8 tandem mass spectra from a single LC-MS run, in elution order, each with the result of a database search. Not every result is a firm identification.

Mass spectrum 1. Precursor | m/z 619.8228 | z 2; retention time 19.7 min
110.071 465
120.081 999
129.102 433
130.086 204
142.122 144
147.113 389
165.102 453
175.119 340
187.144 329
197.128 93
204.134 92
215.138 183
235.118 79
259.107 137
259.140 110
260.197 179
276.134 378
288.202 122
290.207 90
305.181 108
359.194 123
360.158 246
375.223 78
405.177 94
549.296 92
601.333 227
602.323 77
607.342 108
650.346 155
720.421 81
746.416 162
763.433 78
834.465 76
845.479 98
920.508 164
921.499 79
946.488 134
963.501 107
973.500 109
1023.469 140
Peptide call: FQEALTGSSK(carb)K [80%]; alternatively none of these [20%]
Explained peaks: 120.081 = imm F | 129.102 = y1-H2O | 130.086 = y1-NH3 | 147.113 = y1 | 259.107 = b2-NH3 | 276.134 = b2 | 359.194 = int. LTGS | 405.177 = b3 | 549.296 = y5 | 650.346 = y6 | 763.433 = y7 | 834.465 = y8 | 946.488 = y9-NH3 | 963.501 = y9

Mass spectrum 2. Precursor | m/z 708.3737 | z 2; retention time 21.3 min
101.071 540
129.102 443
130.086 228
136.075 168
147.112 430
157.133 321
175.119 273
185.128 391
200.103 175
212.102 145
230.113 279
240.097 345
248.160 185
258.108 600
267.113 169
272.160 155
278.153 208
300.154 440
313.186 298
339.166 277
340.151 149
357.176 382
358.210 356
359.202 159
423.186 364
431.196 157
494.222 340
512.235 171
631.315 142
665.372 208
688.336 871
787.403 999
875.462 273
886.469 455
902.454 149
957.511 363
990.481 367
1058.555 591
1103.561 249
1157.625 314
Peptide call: QEVTAVVGSANPSR via the M+1 peak [99%]
Explained peaks: 101.071 = a1 | 175.119 = y1 | 212.102 = int. NP | 230.113 = a2 | 240.097 = b2-H2O | 258.108 = b2 | 272.160 = int. VTA | 339.166 = b3-H2O | 340.151 = b3-NH3 | 357.176 = b3 | 359.202 = y3 | 512.235 = b5-NH3 | 631.315 = y6 | 688.336 = y7 | 787.403 = y8 | 886.469 = y9 | 957.511 = y10 | 1058.555 = y11 | 1157.625 = y12

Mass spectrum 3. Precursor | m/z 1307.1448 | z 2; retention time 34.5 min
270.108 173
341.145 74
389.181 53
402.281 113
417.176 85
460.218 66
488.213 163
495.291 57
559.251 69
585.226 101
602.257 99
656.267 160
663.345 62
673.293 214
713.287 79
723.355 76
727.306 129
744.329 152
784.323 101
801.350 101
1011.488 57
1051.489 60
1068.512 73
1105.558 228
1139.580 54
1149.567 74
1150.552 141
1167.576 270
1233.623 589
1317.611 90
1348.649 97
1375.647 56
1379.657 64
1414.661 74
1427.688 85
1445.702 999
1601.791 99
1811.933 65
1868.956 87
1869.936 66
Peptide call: APGDFANAGPLGVPNGAPSM(ox)TSAE(me)ARK [20%]; alternatively APGDFANAGPLGVPNGAPSM(ox)TSAEAR(me)K [10%]; alternatively none of these [70%]
These differ only in where the modification sits.
Explained peaks (best match): 270.108 = int. PGD | 341.145 = b4 | 417.176 = int. PGDF | 460.218 = a5 | 488.213 = b5 | 559.251 = b6 | 602.257 = int. PGDFAN | 656.267 = b7-NH3 | 673.293 = b7 | 727.306 = b8-NH3 | 744.329 = b8 | 784.323 = b9-NH3 | 801.350 = b9 | 1011.488 = b11 | 1051.489 = b12-NH3 | 1068.512 = b12 | 1139.580 = a13 | 1149.567 = b13-H2O | 1150.552 = b13-NH3 | 1167.576 = b13 | 1869.936 = y19

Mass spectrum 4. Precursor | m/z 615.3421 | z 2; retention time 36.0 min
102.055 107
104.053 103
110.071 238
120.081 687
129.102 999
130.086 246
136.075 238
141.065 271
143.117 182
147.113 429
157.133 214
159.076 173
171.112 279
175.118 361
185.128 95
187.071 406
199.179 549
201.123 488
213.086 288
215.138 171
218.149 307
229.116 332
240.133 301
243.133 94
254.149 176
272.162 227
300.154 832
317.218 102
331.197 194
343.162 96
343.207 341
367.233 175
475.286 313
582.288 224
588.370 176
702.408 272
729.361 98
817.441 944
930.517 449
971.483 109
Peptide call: ADLIN(deam)NLGTVAK [90%]; alternatively ADLINN(deam)LGTVAK [5%]
These differ only in where the modification sits.
Error: +2.7 ppm
Explained peaks (best match): 129.102 = y1-H2O | 130.086 = y1-NH3 | 143.117 = int. LG-CO | 147.113 = y1 | 159.076 = a2 | 171.112 = int. LG | 187.071 = b2 | 201.123 = y2-NH3 | 218.149 = y2 | 229.116 = int. DL | 272.162 = a3 | 300.154 = b3 | 317.218 = y3 | 343.162 = int. IN(deam)N | 475.286 = y5 | 588.370 = y6 | 702.408 = y7 | 817.441 = y8 | 930.517 = y9

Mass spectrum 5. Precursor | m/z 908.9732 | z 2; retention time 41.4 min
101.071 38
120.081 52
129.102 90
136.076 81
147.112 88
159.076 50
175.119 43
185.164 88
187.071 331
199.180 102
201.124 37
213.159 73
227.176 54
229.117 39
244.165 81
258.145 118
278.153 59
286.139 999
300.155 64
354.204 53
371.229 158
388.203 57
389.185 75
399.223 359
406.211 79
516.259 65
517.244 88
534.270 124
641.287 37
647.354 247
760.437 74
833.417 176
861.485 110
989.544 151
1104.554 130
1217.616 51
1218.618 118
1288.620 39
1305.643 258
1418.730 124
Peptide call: GGVSAGAVLGVDPSTEMLR via the M+1 peak [60%]; alternatively none of these [40%]
Explained peaks: 175.119 = y1 | 833.417 = y7 | 1104.554 = y10 | 1217.616 = y11 | 1218.618 = y11 M+1

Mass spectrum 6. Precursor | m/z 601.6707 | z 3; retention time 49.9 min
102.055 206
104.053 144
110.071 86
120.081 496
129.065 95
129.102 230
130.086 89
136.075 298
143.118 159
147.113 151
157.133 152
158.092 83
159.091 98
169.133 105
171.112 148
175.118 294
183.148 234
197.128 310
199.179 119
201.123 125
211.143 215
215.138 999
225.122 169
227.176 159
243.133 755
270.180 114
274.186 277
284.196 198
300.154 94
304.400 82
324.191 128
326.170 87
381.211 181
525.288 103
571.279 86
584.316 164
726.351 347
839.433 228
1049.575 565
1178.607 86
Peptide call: ELVGLLEPILGHED(me)VR [20%]; alternatively ELVGLLEPILGHE(me)DVR [15%]; alternatively none of these [65%]
These differ only in where the modification sits.
Explained peaks (best match): 102.055 = a1 | 110.071 = imm H | 143.118 = int. GL-CO | 158.092 = y1-NH3 | 171.112 = int. GL | 175.118 = y1 | 183.148 = int. PI-CO | 199.179 = int. LL-CO | 211.143 = int. PI | 215.138 = a2 | 225.122 = b2-H2O | 227.176 = int. LL | 243.133 = b2 | 270.180 = int. LVG | 274.186 = y2 | 284.196 = int. GLL | 324.191 = b3-H2O | 381.211 = b4-H2O | 525.288 = y9++ | 726.351 = y6 | 839.433 = y7 | 1049.575 = y9 | 1178.607 = y10

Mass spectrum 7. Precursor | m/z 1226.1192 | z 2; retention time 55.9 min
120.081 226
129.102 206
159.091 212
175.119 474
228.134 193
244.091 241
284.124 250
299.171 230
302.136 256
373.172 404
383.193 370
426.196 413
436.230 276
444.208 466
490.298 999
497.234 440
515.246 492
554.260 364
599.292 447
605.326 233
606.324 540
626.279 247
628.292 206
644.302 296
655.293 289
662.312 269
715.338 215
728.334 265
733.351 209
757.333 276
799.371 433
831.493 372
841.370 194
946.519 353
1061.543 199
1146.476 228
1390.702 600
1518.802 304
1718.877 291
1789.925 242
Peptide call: SAE(me)AAAFAAEKSELDDIID(me)TLSR [50%]; alternatively SAE(me)AAAFAAEKSELDDIIDTLSR(me) [35%]
These differ only in where the modification sits.
Explained peaks (best match): 120.081 = imm F | 175.119 = y1 | 284.124 = b3-H2O | 302.136 = b3 | 373.172 = b4 | 426.196 = b5-H2O | 444.208 = b5 | 497.234 = b6-H2O | 515.246 = b6 | 605.326 = y5 | 644.302 = b7-H2O | 662.312 = b7 | 715.338 = b8-H2O | 733.351 = b8 | 831.493 = y7 | 946.519 = y8 | 1518.802 = y13 | 1718.877 = y15 | 1789.925 = y16

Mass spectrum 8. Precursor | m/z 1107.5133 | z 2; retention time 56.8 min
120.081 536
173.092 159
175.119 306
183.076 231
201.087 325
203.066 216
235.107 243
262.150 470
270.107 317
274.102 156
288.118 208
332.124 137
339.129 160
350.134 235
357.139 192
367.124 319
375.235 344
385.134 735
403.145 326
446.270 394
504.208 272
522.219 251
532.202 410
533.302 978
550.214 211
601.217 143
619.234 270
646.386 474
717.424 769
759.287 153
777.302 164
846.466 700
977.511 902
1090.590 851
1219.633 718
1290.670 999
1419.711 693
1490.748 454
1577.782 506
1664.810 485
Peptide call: EASDFSSAEAQ(deam)LMEALSALSR [99%]
Error: -1.7 ppm
Explained peaks: 120.081 = imm F | 173.092 = a2 | 175.119 = y1 | 183.076 = b2-H2O | 201.087 = b2 | 203.066 = int. SD | 235.107 = int. FS | 262.150 = y2 | 270.107 = b3-H2O | 274.102 = int. ASD | 288.118 = b3 | 332.124 = int. MEA | 350.134 = int. SDF | 375.235 = y3 | 385.134 = b4-H2O | 403.145 = b4 | 446.270 = y4 | 522.219 = a5 | 532.202 = b5-H2O | 533.302 = y5 | 550.214 = b5 | 619.234 = b6-H2O | 646.386 = y6 | 717.424 = y7 | 777.302 = b8-H2O | 846.466 = y8 | 977.511 = y9 | 1090.590 = y10 | 1219.633 = y11 | 1290.670 = y12 | 1419.711 = y13 | 1490.748 = y14 | 1577.782 = y15 | 1664.810 = y16

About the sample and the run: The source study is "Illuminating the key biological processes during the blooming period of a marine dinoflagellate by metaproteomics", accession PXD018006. Sample organism: Prorocentrum donghaiense. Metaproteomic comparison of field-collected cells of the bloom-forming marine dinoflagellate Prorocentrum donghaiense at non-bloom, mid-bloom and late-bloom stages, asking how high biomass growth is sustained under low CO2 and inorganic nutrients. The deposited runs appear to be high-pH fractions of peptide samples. Trypsin digestion, Strata-X C18 desalting, high-pH reversed-phase fractionation into 10 fractions, each analysed twice by nano-LC-MS/MS on a Q Exactive HF, data-dependent top-30 acquisition, label-free. The sample: material: cells (field phytoplankton); setting: coastal sea, dinoflagellate bloom area; extract: tryptic peptides, high-pH reversed-phase fraction. Digestion of the proteins employed trypsin. Run on Q Exactive HF, fragmented with HCD.